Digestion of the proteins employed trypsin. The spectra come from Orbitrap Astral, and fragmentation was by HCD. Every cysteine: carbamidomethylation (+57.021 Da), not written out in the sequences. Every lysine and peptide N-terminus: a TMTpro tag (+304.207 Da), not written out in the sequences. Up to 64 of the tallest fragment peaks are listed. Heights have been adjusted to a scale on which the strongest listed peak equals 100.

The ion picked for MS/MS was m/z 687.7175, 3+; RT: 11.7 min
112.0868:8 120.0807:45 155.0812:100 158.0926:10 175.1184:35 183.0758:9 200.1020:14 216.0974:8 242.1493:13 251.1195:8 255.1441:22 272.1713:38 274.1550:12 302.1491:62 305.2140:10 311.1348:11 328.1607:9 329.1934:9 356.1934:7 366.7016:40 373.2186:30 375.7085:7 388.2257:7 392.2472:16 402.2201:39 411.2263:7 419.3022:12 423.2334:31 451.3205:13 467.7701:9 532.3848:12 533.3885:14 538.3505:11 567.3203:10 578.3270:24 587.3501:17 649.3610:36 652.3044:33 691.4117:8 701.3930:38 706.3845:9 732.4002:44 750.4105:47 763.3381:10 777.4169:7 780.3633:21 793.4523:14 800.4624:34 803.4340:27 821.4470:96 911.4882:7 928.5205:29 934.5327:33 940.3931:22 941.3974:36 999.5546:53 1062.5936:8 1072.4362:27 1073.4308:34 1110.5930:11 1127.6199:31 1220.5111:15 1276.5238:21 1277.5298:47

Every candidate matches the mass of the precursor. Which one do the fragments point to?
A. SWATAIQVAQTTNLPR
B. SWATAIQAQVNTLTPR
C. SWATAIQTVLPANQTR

Candidate B. Match counts for b and y ions: 12 for A, 16 for B and 10 for C.

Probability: 99%
Assigned peaks:
112.09,imm. R-17
158.09,y1-17
175.12,y1
200.10,internal-QA
216.10,internal-NT
242.15,internal-IQ
255.14,y2-17
272.17,y2
305.21,intact tag
328.16,internal-QAQ
356.19,y3-17
373.22,y3
392.25,b1
578.33,b2
587.35,y5
649.36,b3
701.39,y6
732.40,b4-18
750.41,b4
793.45,a5
800.46,y7
803.43,b5-18
821.45,b5
911.49,y8-17
928.52,y8
934.53,b6
999.55,y9
1062.59,b7
1110.59,y10-17
1127.62,y10